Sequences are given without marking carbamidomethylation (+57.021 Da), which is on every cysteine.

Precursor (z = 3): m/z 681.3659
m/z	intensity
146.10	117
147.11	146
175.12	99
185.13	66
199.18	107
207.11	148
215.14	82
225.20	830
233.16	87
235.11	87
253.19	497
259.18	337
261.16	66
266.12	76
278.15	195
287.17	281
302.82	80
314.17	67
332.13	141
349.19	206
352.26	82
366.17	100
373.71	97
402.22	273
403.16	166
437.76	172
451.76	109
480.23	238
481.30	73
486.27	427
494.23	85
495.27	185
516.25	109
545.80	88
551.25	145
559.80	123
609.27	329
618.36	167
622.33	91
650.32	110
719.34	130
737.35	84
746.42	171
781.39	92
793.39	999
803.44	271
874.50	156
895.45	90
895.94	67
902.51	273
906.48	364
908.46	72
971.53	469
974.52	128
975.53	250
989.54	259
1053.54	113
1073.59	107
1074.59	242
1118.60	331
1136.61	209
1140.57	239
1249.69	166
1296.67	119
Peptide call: (+26.02)-LLVEHQGVSFLLAEMAMK (80%)
Precursor neutral mass: 2041.076 Da
Peak annotations: [(793.39, "y(7)"), (225.20, "a(2)"), (253.19, "b(2)"), (971.53, "b(9)-H2O"), (486.27, "b(9)-H2O²⁺"), (906.48, "y(8)"), (1118.60, "b(10)-H2O"), (609.27, "y(5)"), (902.51, "b(8)"), (402.22, "b(7)²⁺"), (803.44, "b(7)"), (989.54, "b(9)"), (1140.57, "y(10)"), (480.23, "y(4)"), (1136.61, "b(10)"), (349.19, "y(3)"), (278.15, "y(2)"), (495.27, "b(9)²⁺"), (746.42, "b(6)"), (618.36, "b(5)"), (1249.69, "b(11)"), (403.16, "internal AEMA"), (207.11, "internal SF-CO"), (147.11, "y(1)"), (332.13, "internal AEM"), (559.80, "b(10)-H2O²⁺"), (1296.67, "y(12)"), (1053.54, "y(9)"), (451.76, "b(8)²⁺"), (366.17, "internal VEH"), (373.71, "b(6)²⁺"), (781.39, "y(14)²⁺"), (895.45, "y(16)²⁺"), (235.11, "internal SF"), (233.16, "internal FL-CO"), (494.23, "internal VEHQ"), (352.26, "b(3)"), (266.12, "internal HQ"), (481.30, "b(4)"), (314.17, "internal LAE"), (261.16, "internal FL"), (185.13, "internal LA")]

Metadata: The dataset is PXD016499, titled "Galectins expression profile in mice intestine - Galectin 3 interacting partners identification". The sample analysed here came from Mus musculus. The proteins underwent trypsin digestion. Frag. method: HCD.